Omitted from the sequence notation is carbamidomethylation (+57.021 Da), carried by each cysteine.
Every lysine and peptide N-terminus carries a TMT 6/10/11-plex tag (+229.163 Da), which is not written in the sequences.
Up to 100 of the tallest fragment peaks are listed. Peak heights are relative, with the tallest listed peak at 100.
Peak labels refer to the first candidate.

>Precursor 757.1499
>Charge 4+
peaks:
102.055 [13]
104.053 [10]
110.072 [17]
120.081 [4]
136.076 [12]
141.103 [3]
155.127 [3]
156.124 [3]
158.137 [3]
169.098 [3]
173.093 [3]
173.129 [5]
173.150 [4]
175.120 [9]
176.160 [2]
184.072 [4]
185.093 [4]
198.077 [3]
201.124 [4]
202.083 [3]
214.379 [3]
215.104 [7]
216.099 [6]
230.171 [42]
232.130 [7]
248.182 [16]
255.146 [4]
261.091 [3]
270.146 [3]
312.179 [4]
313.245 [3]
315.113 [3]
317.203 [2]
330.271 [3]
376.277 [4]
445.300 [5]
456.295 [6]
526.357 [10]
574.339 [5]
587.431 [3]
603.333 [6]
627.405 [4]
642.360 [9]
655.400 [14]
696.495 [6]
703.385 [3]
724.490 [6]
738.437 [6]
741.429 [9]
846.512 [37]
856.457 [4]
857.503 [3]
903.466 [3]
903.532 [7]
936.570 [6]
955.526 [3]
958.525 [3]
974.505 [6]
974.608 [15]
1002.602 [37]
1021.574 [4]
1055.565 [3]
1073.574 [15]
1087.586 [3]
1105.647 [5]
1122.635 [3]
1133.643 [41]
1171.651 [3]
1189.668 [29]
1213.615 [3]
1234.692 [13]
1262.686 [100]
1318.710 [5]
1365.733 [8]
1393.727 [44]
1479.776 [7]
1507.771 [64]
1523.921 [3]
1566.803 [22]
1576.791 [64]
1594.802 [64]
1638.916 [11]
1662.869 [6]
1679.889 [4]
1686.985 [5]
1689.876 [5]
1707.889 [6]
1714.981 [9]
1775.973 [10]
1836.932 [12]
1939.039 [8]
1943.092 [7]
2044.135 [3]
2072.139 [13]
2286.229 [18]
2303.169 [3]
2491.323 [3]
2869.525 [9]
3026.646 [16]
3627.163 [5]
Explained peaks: imm E (102.06), imm M (104.05), int PA-CO (141.10), int PA (169.10), int SI-CO (173.13), int NS-H2O (184.07), int SI (201.12), int NS (202.08), y(2)-NH3 (215.10), int TN (216.10), cleaved tag (230.17), y(2) (232.13), int ME (261.09), b(1) (317.20), int PAK (526.36), int EPAK (655.40), b(4) (846.51), b(5) (903.53), a(6) (974.61), b(6) (1002.60), y(7) (1021.57), a(7) (1105.65), b(7) (1133.64), y(9)-H2O (1171.65), y(9) (1189.67), a(8) (1234.69), b(8) (1262.69), y(10) (1318.71), a(9) (1365.73), b(9) (1393.73), a(10) (1479.78), b(10) (1507.77), a(11) (1566.80), b(11)-H2O (1576.79), b(11) (1594.80), a(12) (1679.89), b(12)-H2O (1689.88), b(12) (1707.89), b(13) (1836.93), b(17) (2491.32)
Peptide: SGKDGVMEMNSIEPAKETTTNV
Match probability: 0.99
Close rivals: none found
Modified residues: only the fixed ones | Explained intensity: 67% | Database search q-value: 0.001 | Protein: Solute carrier family 2, facilitated glucose transporter member 3 (SLC2A3, P11169) | Protein positions: 475-496 | Residues the ladder does not order: G2-D4, P14-A15, K16-E17, N21-V22

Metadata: Origin (species): Homo sapiens. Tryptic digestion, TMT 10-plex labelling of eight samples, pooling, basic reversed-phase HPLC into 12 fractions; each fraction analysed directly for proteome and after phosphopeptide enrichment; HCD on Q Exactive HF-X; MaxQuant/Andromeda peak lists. Sample conditions: strain: iPSC line with NKX2-1 GFP and SFTPC tdTomato reporters; material: iPSC-derived alveolar epithelial type 2 cells; genotype: doxycycline-inducible KRAS G12D in AAVS1; extract: whole proteome; tmt mix: doxycycline vs vehicle. The sample was digested using trypsin. Instrument for these spectra: Q Exactive HF-X. The software merged each recognised isotope cluster into one peak at charge 1.